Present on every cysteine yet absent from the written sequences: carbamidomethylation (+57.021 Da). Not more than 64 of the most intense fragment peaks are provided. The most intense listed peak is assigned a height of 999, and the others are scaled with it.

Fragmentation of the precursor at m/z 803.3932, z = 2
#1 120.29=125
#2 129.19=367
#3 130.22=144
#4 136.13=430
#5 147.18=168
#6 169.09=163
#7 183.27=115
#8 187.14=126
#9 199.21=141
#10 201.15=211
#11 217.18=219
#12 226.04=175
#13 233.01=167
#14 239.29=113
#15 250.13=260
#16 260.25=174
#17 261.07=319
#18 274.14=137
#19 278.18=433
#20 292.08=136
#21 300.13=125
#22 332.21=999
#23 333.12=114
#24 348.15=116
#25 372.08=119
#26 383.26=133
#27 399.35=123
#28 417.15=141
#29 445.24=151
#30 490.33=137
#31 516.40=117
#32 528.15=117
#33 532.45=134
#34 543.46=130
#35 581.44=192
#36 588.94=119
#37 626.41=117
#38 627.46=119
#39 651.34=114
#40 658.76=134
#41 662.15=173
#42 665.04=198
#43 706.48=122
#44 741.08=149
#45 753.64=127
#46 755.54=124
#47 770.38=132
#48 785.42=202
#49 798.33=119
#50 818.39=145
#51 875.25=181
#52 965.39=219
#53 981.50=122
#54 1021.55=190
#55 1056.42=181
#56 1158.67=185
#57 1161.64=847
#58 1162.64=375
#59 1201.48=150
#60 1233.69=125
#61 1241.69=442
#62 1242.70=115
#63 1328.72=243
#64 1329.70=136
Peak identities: 147.18 (y1 +K), 260.25 (y2 +L), 965.39 (y7), 1161.64 (y9 +PV), 581.44 (y9++), 217.18 (b2 +TD), 332.21 (b3 +D), 445.24 (b4 +I), 129.19 (y1-H2O), 199.21 (b2-H2O), 1328.72 (b11-H2O), 417.15 (a4), 1162.64 (y9 isotope), 1329.70 (b11-H2O isotope)
Proposed peptides:
1) TDDIPVWDQEFLK - 85%
2) DKGEIPDDM(ox)GSKGLK - 10%
The fragments do not clearly separate these candidates.
Mods: none | Calculated monoisotopic mass: 1604.7722 Da | Neutral mass: 1604.772 Da | Order taken from the database: T1-D2, P5-V6, W7-F11

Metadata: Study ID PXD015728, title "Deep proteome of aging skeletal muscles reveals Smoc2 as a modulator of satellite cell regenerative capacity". Sample origin: Homo sapiens. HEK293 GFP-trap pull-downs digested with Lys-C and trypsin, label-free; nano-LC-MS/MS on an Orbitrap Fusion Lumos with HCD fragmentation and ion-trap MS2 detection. Protein digestion was performed with trypsin. The peptides were measured on Orbitrap Fusion Lumos. Fragment m/z values are accurate only to about 0.5.